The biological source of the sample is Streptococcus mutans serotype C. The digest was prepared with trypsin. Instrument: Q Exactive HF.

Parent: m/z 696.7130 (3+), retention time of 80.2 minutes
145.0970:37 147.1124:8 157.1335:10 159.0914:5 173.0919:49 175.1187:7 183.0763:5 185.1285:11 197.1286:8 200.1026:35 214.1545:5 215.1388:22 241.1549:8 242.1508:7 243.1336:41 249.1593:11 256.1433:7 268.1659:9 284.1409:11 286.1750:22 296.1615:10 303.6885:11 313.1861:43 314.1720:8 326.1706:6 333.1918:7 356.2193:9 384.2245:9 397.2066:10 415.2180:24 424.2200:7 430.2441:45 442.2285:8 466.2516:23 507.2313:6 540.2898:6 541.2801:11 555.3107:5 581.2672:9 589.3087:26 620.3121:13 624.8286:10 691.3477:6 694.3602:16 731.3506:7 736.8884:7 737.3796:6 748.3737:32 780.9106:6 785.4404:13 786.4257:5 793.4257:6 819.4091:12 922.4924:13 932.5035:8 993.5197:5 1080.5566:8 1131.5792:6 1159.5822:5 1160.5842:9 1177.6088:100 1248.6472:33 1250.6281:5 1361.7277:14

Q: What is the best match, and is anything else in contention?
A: TAIEIAQLAPSAHNIQPWK
Assignment confidence: near certain
Alternative assignments: none found

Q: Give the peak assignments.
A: 145.0970 [a2]; 147.1124 [y1]; 157.1335 [int(AI-28)]; 159.0914 [Imm-W]; 173.0919 [b2]; 185.1285 [int(AI)]; 200.1026 [int(AQ)]; 214.1545 [int(QL-28)]; 215.1388 [int(IE-28)]; 242.1508 [int(QL)]; 243.1336 [int(IE)]; 256.1433 [int(PW-28)]; 268.1659 [b3-18]; 284.1409 [int(PW)]; 286.1750 [b3]; 296.1615 [int(AIE-18)]; 313.1861 [int(IAQ)]; 314.1720 [int(AIE)]; 333.1918 [y2]; 356.2193 [int(IEI)]; 384.2245 [int(AQLA)]; 397.2066 [b4-18]; 415.2180 [b4]; 430.2441 [y3]; 442.2285 [int(EIAQ)]; 507.2313 [int(PSAHN)]; 540.2898 [y4-18]; 541.2801 [y4-17]; 589.3087 [y10(2+)]; 620.3121 [int(PSAHNI)]; 624.8286 [y11(2+)]; 736.8884 [y13-17(2+)]; 780.9106 [y14(2+)]; 922.4924 [y7]; 993.5197 [y8]; 1080.5566 [y9]; 1160.5842 [y10-17]; 1177.6088 [y10]; 1248.6472 [y11]; 1361.7277 [y12]

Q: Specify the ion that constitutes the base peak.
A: Ion: y10. m/z: 1177.6088. Corresponds to the last 10 residues (PSAHNIQPWK), charge 1+.

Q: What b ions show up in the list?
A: b2, b3 and b4.